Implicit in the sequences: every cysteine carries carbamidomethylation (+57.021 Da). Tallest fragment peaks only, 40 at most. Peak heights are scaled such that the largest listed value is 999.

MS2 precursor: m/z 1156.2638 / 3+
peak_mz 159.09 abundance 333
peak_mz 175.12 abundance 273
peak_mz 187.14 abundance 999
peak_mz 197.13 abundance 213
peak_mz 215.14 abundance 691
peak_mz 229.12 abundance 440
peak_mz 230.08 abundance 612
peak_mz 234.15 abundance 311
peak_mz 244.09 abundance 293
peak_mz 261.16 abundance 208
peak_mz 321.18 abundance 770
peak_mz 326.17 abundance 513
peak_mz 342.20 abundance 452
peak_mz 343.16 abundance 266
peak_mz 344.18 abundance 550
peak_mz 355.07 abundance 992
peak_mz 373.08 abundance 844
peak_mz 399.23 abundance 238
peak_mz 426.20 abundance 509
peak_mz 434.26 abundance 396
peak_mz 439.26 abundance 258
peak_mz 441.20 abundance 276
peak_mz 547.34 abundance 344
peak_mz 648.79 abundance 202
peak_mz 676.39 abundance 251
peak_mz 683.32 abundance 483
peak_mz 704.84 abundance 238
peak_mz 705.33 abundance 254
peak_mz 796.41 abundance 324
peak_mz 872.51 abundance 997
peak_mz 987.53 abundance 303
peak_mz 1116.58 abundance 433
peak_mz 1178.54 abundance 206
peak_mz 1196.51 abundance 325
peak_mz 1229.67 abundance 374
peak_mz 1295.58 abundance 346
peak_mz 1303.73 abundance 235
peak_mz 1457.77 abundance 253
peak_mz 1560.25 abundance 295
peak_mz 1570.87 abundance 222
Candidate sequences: {"TIEFDGEFAADVLVEFLLDLIEDPVEIISSK": "99%"}
Modifications: none; Calculated mass: 3465.7695 Da; Precursor error: +0.0 ppm; Matched intensity: 62%; From protein: Calsequestrin-2 (CASQ2, O14958); Taxon: Homo sapiens
Fragment matches: 234.15 (y2), 321.18 (y3), 434.26 (y4), 547.34 (y5), 676.39 (y6), 872.51 (y8), 987.53 (y9), 1116.58 (y10), 1229.67 (y11), 1457.77 (y13), 1570.87 (y14), 215.14 (b2), 344.18 (b3), 1196.51 (b11), 1295.58 (b12), 197.13 (b2-H2O), 326.17 (b3-H2O), 187.14 (a2), 229.12 (int. VE), 261.16 (int. FL), 342.20 (int. LVE), 399.23 (int. ADVL), 439.26 (int. PVEI), 441.20 (int. EDPV)

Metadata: Taxonomy: Homo sapiens. The peptides come from proteins digested with trypsin. Fragmented using HCD.